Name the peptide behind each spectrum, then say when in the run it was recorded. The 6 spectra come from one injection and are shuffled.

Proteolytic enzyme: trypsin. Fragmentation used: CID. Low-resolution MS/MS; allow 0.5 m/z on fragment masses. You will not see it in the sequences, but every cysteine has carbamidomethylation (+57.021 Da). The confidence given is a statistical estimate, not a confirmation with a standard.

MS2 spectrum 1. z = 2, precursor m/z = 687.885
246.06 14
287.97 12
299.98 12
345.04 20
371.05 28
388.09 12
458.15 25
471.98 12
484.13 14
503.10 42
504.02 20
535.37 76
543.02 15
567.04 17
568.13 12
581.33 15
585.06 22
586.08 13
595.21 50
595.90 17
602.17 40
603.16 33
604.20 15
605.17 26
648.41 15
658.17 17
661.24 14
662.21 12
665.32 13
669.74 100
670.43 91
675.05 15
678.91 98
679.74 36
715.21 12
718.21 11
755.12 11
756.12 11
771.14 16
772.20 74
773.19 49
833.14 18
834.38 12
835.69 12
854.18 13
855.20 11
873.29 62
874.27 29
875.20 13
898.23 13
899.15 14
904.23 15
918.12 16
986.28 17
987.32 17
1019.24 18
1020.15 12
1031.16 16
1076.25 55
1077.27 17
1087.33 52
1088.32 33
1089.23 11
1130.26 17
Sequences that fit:
  WTTLTGLVDQLK, probability 99%
Labelled peaks: 388.09 [y3]; 503.10 [y4]; 602.17 [y5]; 715.21 [y6]; 772.20 [y7]; 873.29 [y8]; 986.28 [y9]; 1087.33 [y10]; 595.21 [y11(2+)]; 287.97 [b2]; 484.13 [b4-H2O]; 371.05 [y3-NH3 or b3-H2O]; 585.06 [b5-H2O or y5-NH3]; 678.91 [precursor-H2O(2+)]; 874.27 [y8 13C]; 1088.32 [y10 13C]
tR = 72.8 min

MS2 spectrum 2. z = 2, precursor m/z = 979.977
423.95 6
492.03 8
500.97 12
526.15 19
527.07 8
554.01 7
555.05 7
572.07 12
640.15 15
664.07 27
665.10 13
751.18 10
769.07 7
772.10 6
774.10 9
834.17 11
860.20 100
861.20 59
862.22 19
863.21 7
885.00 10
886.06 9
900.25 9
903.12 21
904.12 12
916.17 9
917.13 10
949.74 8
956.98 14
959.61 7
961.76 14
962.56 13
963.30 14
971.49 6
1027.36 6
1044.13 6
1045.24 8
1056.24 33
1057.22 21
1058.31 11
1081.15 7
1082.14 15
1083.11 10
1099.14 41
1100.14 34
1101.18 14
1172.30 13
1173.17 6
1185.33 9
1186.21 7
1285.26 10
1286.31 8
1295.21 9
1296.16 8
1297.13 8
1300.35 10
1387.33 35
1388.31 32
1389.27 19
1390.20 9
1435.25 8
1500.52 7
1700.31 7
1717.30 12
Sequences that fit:
  SANDAISDEPVPVGDGFIR, probability 99%
Labelled peaks: 492.03 [y4]; 664.07 [y6]; 860.20 [y8]; 1056.24 [y10]; 1185.33 [y11]; 1300.35 [y12]; 1387.33 [y13]; 1500.52 [y14]; 751.18 [y14(2+)]; 572.07 [b6]; 774.10 [b8]; 903.12 [b9]; 1099.14 [b11]; 554.01 [b6-H2O]; 1081.15 [b11-H2O]; 1082.14 [b11-NH3]; 665.10 [y6 13C]; 861.20 [y8 13C]; 904.12 [b9 13C]; 1057.22 [y10 13C]; 1083.11 [b11-NH3 13C]; 1100.14 [b11 13C]; 1186.21 [y11 13C]; 1388.31 [y13 13C]
tR = 59.7 min

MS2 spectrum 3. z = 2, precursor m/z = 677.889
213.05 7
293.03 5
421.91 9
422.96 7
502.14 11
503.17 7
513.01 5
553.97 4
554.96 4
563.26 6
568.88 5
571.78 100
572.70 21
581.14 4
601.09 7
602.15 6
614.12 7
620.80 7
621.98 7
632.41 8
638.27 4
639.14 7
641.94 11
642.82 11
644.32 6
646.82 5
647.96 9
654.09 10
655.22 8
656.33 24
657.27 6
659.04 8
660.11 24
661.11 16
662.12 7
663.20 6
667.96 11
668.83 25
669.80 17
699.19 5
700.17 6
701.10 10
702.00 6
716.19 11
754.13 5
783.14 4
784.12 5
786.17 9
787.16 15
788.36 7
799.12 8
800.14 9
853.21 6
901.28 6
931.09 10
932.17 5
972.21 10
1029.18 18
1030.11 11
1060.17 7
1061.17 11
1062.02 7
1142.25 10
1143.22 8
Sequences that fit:
  IVLGGQADVNQLK, probability 99%
Labelled peaks: 502.14 [y4]; 601.09 [y5]; 716.19 [y6]; 787.16 [y7]; 972.21 [y9]; 1029.18 [y10]; 1142.25 [y11]; 571.78 [y11(2+)]; 213.05 [b2]; 639.14 [b7]; 754.13 [b8]; 853.21 [b9]; 699.19 [y6-NH3]; 421.91 [b5-H2O]; 668.83 [precursor-H2O(2+)]; 788.36 [y7 13C]; 1030.11 [y10 13C]; 1143.22 [y11 13C]
tR = 43.0 min

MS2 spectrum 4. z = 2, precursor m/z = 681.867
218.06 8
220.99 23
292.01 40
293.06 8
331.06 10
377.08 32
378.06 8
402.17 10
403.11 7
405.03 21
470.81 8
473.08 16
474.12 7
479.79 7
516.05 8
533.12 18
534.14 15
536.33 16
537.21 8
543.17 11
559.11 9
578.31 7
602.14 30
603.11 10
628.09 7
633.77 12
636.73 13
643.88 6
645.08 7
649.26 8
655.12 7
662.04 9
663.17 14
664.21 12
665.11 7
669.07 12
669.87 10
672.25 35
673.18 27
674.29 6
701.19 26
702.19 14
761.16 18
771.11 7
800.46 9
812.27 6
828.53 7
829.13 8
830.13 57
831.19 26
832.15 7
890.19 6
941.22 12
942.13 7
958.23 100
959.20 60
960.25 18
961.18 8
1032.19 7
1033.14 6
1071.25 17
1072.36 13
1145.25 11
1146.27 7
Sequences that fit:
  YGAIQEVEAAIAK, probability 99%
Labelled peaks: 218.06 [y2]; 331.06 [y3]; 402.17 [y4]; 473.08 [y5]; 602.14 [y6]; 701.19 [y7]; 830.13 [y8]; 958.23 [y9]; 479.79 [y9(2+)]; 1071.25 [y10]; 536.33 [y10(2+)]; 220.99 [b2]; 292.01 [b3]; 405.03 [b4]; 533.12 [b5]; 662.04 [b6]; 761.16 [b7]; 890.19 [b8]; 1032.19 [b10]; 1145.25 [b11]; 812.27 [y8-H2O]; 941.22 [y9-NH3]; 516.05 [b5-NH3]; 645.08 [b6-NH3]; 377.08 [a4]; 603.11 [y6 13C]; 702.19 [y7 13C]; 831.19 [y8 13C]; 942.13 [y9-NH3 13C]; 959.20 [y9 13C]; 1072.36 [y10 13C]; 1146.27 [b11 13C]
tR = 61.9 min

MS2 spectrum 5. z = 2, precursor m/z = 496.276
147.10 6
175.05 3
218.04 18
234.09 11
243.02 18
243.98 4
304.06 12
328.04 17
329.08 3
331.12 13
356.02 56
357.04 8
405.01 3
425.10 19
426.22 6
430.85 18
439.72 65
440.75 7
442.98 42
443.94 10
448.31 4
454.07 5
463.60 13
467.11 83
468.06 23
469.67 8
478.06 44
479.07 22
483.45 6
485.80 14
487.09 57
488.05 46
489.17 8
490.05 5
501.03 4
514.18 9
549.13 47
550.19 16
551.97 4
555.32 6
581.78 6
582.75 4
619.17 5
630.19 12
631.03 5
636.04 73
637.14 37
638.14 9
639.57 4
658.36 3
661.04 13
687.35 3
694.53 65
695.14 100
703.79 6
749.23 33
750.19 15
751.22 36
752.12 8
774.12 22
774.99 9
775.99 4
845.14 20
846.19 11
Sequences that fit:
  [Acetyl]-AELSAFLAK, probability 99%
Labelled peaks: 147.10 [y1]; 218.04 [y2]; 331.12 [y3]; 478.06 [y4]; 549.13 [y5]; 636.04 [y6]; 749.23 [y7]; 439.72 [y8(2+)]; 243.02 [b2]; 356.02 [b3]; 442.98 [b4]; 514.18 [b5]; 661.04 [b6]; 774.12 [b7]; 845.14 [b8]; 619.17 [y6-NH3]; 425.10 [b4-H2O]; 328.04 [a3]; 487.09 [precursor-H2O(2+)]; 357.04 [b3 13C]; 426.22 [b4-H2O 13C]; 443.94 [b4 13C]; 550.19 [y5 13C]; 637.14 [y6 13C]; 750.19 [y7 13C]; 774.99 [b7 13C]; 846.19 [b8 13C]
tR = 76.1 min

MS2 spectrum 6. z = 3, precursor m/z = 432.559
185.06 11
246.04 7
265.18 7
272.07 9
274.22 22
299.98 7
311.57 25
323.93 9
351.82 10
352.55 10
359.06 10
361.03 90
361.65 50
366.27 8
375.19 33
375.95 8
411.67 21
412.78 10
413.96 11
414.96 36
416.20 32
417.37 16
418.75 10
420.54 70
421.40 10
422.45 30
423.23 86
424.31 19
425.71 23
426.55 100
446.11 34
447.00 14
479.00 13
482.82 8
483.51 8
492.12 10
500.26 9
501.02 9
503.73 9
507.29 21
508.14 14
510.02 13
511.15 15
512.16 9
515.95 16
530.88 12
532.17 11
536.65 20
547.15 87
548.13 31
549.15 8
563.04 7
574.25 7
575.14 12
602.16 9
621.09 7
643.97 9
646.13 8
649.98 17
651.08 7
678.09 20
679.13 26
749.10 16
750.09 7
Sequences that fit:
  FDHSYVTSVLK, probability 85%
  none of these, probability 15%
Labelled peaks: 359.06 [y3]; 446.11 [y4]; 547.15 [y5]; 274.22 [y5(2+)]; 646.13 [y6]; 649.98 [b5]; 749.10 [b6]; 375.19 [b6(2+)]; 425.71 [b7(2+)]; 265.18 [y5-H2O(2+)]; 575.14 [b10(2+) or y10(2+)]; 426.55 [precursor-H2O(3+)]; 548.13 [y5 13C]; 651.08 [b5 13C]; 750.09 [b6 13C]
tR = 42.4 min